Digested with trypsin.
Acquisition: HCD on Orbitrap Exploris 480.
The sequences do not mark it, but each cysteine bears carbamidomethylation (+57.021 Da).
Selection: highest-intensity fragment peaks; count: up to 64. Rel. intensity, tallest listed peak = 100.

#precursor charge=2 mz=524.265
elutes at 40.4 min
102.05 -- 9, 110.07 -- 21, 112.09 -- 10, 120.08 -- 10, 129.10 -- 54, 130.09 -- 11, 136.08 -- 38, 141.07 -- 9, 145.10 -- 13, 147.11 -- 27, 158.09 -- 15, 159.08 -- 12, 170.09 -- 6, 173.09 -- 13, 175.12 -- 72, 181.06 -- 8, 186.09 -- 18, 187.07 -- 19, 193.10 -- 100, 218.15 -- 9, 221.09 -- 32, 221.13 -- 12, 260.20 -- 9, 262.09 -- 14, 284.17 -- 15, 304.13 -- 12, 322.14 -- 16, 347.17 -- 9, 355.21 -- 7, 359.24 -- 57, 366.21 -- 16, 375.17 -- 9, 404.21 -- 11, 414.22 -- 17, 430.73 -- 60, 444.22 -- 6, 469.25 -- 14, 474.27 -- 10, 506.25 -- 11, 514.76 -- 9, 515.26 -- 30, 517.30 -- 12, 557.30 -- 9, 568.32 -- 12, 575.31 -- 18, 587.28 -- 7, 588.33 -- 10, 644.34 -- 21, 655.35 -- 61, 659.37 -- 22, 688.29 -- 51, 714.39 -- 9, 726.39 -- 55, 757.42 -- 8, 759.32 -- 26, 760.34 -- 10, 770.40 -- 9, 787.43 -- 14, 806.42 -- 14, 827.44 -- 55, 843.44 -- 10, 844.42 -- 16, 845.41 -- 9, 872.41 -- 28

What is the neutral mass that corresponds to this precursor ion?
The calculation (m/z − 1.00728) × 2 returns 1046.515 Da.

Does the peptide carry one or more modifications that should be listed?
No, none to report.

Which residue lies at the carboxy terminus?
Lysine [K].

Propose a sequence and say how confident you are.
GYTASVNAHK
How sure: 99%
Could also be: none in contention

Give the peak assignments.
H immonium: 110.07
y1-H2O+: 129.10
y1-NH3+: 130.09
Y immonium: 136.08
y1+: 147.11
a2+: 193.10
b2+: 221.09
y2+: 284.17
b3-H2O+: 304.13
b3+: 322.14
y3+: 355.21
b4-H2O+: 375.17
y8++: 414.22
y4+: 469.25
parent-H2O++: 515.26
y5+: 568.32
y6+: 655.35
y7+: 726.39
y8+: 827.44